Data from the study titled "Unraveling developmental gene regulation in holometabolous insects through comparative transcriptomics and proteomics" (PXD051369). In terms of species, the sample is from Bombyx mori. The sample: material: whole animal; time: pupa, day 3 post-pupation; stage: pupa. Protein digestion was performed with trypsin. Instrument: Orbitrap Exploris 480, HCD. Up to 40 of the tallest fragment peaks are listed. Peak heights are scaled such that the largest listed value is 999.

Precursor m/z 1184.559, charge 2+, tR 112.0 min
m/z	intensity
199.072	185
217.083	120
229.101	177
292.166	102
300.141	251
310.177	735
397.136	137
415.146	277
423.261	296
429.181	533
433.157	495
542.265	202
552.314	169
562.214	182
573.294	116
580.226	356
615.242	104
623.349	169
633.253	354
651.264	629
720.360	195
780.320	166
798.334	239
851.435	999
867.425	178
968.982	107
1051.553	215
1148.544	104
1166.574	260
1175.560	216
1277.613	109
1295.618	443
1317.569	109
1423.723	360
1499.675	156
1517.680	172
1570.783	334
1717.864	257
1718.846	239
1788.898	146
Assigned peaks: y7 (851.435), y2 (310.177), b6 (651.264), int. PMAE (429.181), b4 (433.157), y11 (1295.618), y12 (1423.723), b5 (580.226), b6-H2O (633.253), y13 (1570.783), y3 (423.261), b4-H2O (415.146), y10 (1166.574), y14 (1717.864), int. PMA (300.141), b7 (798.334), prec-H2O++ (1175.560), y9 (1051.553), int. PMAEI (542.265), b2-H2O (199.072), b5-H2O (562.214), int. PM (229.101), b13 (1517.680), b7-H2O (780.320), b13-H2O (1499.675), y15 (1788.898), b2 (217.083), b11 (1317.569), y11-H2O (1277.613), y2-H2O (292.166)
Likeliest peptide: [Acetyl]-SSTDFAFFKEDSLPMAEIYK
Probability correct: 85%
Neutral mass: 2367.103 Da; Order taken from the database: S1-S2, T3-D4, S12-L13, P14-E17, Y19-K20